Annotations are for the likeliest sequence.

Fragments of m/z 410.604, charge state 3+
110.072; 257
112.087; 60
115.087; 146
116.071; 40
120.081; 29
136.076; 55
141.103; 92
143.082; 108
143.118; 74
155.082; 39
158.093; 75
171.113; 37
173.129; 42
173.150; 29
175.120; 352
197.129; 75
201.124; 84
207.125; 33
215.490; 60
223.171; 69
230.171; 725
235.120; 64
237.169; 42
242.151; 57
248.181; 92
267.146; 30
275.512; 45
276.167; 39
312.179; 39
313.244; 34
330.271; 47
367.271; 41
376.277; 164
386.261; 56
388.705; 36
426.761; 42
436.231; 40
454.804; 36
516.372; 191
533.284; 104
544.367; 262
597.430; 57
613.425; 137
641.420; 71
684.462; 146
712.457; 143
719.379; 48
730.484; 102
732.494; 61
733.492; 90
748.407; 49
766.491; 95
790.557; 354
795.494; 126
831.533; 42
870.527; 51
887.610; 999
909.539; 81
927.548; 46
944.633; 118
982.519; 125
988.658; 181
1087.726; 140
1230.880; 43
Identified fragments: 376.277 y1 +K[+229.1629], 367.271 y2++ +K[+229.1629], 790.557 y3 +G, 887.610 y4 +P, 988.658 y5 +T, 1087.726 y6 +V, 544.367 y6++, 143.082 b2 +AA, 242.151 b3 +V, 115.087 a2, 230.171 tag ion
Candidate: AAVTPGK[+229.1629]K[+229.1629], 99%
Chemical formula: C50[13C]8H102N12[15N]2O14; Share of listed intensity explained: 44%; Backbone bonds with an ion: 6 of 7; Source protein: Nucleolin (NCL, P19338); Location: 81-88; Organism: Homo sapiens; Precursor neutral mass: 1228.790 Da

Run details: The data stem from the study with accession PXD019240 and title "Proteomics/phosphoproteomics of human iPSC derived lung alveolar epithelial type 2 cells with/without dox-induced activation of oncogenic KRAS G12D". Sample: Homo sapiens. Conditions of this sample: strain: iPSC line with NKX2-1 GFP and SFTPC tdTomato reporters; material: iPSC-derived alveolar epithelial type 2 cells; genotype: doxycycline-inducible KRAS G12D in AAVS1; extract: whole proteome; tmt mix: doxycycline vs vehicle. Proteins were subjected to digestion with trypsin. The instrument in this experiment was Q Exactive HF-X. The peak lists were processed by MaxQuant, which moves fragments of known charge to their 1+ m/z.